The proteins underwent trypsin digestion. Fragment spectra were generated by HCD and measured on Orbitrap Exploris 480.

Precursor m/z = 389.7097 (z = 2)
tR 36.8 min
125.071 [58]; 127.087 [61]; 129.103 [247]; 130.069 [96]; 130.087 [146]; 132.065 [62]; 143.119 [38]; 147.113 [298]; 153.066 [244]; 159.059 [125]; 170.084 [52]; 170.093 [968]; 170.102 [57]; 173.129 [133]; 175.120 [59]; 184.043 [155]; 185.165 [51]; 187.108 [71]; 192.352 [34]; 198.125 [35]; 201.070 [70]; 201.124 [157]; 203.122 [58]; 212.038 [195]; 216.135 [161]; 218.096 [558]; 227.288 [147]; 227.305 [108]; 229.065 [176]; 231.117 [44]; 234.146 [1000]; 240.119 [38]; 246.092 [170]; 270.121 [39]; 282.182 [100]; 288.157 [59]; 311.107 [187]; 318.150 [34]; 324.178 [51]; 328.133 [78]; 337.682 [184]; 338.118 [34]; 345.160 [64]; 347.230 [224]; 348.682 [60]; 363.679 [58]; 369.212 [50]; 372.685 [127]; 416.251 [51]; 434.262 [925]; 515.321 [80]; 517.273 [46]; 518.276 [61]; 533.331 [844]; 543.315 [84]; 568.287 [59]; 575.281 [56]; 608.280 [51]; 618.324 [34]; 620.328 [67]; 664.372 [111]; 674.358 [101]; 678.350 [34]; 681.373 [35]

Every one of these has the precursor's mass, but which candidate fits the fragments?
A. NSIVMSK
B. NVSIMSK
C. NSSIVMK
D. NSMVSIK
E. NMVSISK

E
Matched b and y ions: 3 for A, 3 for B, 2 for C, 3 for D and 8 for E.

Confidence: 99%
Fragment ions: 234.146 -> y2, 434.262 -> y4, 533.331 -> y5, 218.096 -> a2, 147.113 -> y1, 129.103 -> y1-H2O, 347.230 -> y3, 229.065 -> b2-NH3, 246.092 -> b2, 216.135 -> y2-H2O, 201.124 -> SI internal, 130.087 -> y1-NH3, 173.129 -> SI-CO internal, 664.372 -> y6, 515.321 -> y5-H2O, 328.133 -> b3-NH3, 187.108 -> VS internal, 345.160 -> b3, 288.157 -> SIS internal, 203.122 -> MV-CO internal, 416.251 -> y4-H2O, 324.178 -> y6-NH3^2, 231.117 -> MV internal, 318.150 -> MVS internal